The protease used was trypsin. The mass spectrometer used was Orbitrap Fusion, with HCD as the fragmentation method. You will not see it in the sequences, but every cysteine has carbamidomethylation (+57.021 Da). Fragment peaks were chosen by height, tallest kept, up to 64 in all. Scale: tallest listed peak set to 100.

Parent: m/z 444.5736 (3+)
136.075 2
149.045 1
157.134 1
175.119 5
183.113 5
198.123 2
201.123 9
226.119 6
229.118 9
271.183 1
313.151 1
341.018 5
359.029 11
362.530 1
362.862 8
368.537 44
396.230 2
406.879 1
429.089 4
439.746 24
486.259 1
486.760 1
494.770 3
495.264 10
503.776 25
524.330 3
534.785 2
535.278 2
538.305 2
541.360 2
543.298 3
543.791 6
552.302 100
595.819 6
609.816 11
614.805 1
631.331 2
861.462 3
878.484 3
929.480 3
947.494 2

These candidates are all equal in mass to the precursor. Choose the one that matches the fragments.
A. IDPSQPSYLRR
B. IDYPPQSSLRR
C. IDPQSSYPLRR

C, IDPQSSYPLRR. Compare the matched b and y ions: 6 for A, 4 for B and 10 for C.

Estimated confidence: confident, 99%
Peak assignments: 175.119 = y1, 541.360 = y4, 271.183 = y4^2, 396.230 = y6^2, 878.484 = y7, 439.746 = y7^2, 503.776 = y8^2, 552.302 = y9^2, 368.537 = y9^3, 609.816 = y10^2, 406.879 = y10^3, 229.118 = b2, 524.330 = y4-NH3, 861.462 = y7-NH3, 494.770 = y8-H2O^2, 495.264 = y8-NH3^2, 543.298 = y9-H2O^2, 543.791 = y9-NH3^2, 201.123 = a2, 198.123 = int(PQ-CO), 226.119 = int(PQ), 313.151 = int(PQS), 136.075 = imm Y